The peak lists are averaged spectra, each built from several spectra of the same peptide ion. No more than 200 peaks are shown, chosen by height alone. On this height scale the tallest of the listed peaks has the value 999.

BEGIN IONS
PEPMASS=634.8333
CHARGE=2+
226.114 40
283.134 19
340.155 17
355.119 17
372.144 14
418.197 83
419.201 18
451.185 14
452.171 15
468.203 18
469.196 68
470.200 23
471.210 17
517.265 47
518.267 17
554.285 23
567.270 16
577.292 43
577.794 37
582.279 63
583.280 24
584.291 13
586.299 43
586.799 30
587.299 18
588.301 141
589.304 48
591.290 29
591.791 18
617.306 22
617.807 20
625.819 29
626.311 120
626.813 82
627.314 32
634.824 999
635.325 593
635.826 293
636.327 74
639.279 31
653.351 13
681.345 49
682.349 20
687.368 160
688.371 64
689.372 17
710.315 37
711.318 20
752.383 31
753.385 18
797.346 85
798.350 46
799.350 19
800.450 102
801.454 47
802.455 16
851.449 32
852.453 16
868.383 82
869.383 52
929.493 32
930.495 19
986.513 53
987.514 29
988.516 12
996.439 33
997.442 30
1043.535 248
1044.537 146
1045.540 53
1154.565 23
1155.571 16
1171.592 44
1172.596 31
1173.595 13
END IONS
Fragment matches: parent++ 634.824, parent++ M+1 635.325, parent++ M+2 635.826, y11 1043.535, y7 687.368, y11 M+1 1044.537, y6 588.301, parent-NH3++ 626.311, y8 800.450, y4 418.197, parent-NH3++ M+1 626.813, parent++ M+3 636.327, b5 469.196, y7 M+1 688.371, b6 582.279, y10 986.513, y11 M+2 1045.540, b7 681.345, y6 M+1 589.304, y8 M+1 801.454, y5 517.265, y12 1171.592, y12-H2O++ 577.292, y12++ 586.299, b2 226.114, y12-H2O++ M+1 577.794, parent-NH3++ M+2 627.314, b9 851.449, y9 929.493, y12 M+1 1172.596, b8 752.383, y12++ M+1 586.799, y10 M+1 987.514, parent-H2O++ 625.819, b6 M+1 583.280, b5 M+1 470.200, y12-NH3 1154.565, a6 554.285, b7 M+1 682.349, b3 283.134, y9 M+1 930.495, y4 M+1 419.201, y12++ M+2 587.299, b8 M+1 753.385, y5 M+1 518.267, y7 M+2 689.372, b4 340.155, b9 M+1 852.453, y8 M+2 802.455, y12-NH3 M+1 1155.571, b5-NH3 452.171, int. QGGE 372.144, b5-H2O 451.185, a7 653.351, y12 M+2 1173.595, b6 M+2 584.291, y10 M+2 988.516
Call: PQGGEIVAVGEGR
Probability: 99%
Next best: none found
Calculated monoisotopic mass: 1267.6521 Da | Cleavages seen: 9 of 12 | Order not fixed by the main ion series: G10-R13

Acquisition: Biological source: Zea mays. The experiment used CID for fragmentation.